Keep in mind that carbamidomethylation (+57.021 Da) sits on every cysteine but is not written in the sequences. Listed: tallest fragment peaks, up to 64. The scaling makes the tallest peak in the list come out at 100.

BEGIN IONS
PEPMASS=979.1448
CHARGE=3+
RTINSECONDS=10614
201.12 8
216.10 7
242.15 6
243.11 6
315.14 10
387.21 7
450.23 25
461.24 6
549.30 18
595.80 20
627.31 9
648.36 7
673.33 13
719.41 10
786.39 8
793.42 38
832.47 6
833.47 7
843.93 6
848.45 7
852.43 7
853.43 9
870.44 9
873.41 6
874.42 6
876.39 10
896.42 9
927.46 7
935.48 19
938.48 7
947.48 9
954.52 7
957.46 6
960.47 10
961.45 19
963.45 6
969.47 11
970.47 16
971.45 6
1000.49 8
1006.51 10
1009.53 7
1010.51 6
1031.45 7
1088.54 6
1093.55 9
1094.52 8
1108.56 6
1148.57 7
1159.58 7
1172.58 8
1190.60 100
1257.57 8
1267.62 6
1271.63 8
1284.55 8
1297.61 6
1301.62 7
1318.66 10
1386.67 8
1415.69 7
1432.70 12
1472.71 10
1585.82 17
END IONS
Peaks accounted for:
201.12 → int TV
216.10 → int NT
242.15 → int QL
243.11 → int QN
315.14 → b2
450.23 → y4
549.30 → y5
595.80 → y12++
648.36 → y6
719.41 → y7
848.45 → y8
852.43 → b7-H2O
853.43 → b7-NH3
870.44 → b7
935.48 → y9
1000.49 → b8-NH3
1006.51 → y10
1088.54 → b9
1093.55 → y11
1159.58 → b10
1172.58 → y12-H2O
1190.60 → y12
1301.62 → y13-NH3
1318.66 → y13
1415.69 → y14-NH3
1432.70 → y14
Possible sequences: {"WQLQNTVFAAESQNQPSASEAVVSSTR": 0.99}
Modified residues: none
Intensity explained: 50%
Bond coverage: 15 of 26
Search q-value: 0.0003
Stretches of unproven order: W1-Q2, L3-V7, F8-A9, E11-Q13, S24-R27

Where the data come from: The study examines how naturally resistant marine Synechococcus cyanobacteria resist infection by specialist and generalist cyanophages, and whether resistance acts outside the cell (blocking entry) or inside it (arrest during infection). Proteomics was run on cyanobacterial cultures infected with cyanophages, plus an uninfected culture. The sample: organism: Synechococcus; treatment: cyanophage infection. The protease here was trypsin. Peptides were fragmented with HCD and the spectra were recorded on Q Exactive.